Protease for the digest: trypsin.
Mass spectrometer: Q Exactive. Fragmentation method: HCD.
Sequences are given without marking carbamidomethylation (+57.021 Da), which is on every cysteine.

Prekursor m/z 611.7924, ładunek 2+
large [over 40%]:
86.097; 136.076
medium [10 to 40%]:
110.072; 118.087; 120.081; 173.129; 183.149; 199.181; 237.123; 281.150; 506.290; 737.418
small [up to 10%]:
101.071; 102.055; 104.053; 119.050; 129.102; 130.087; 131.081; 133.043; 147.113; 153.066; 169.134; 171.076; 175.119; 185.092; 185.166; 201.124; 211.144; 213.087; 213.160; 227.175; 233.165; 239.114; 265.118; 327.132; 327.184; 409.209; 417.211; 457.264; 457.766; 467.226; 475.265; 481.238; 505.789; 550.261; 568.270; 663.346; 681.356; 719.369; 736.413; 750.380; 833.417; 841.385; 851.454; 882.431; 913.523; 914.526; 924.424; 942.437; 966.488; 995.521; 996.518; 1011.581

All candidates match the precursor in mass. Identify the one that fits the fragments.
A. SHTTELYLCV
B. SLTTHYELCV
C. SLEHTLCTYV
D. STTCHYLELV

SLEHTLCTYV (C). b and y ions with a match: 2 for A, 3 for B, 8 for C and 3 for D.

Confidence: 99%
Labelled peaks: 86.097 (immonium L/I); 102.055 (immonium E); 110.072 (immonium H); 118.087 (y1); 133.043 (immonium C(cam)); 136.076 (immonium Y); 173.129 (a2); 201.124 (b2); 237.123 (internal TY-CO); 239.114 (internal HT); 265.118 (internal TY); 281.150 (y2); 467.226 (b4); 481.238 (internal LEHT); 550.261 (b5-H2O); 568.270 (b5); 663.346 (b6-H2O); 681.356 (b6); 841.385 (b7); 924.424 (b8-H2O); 942.437 (b8)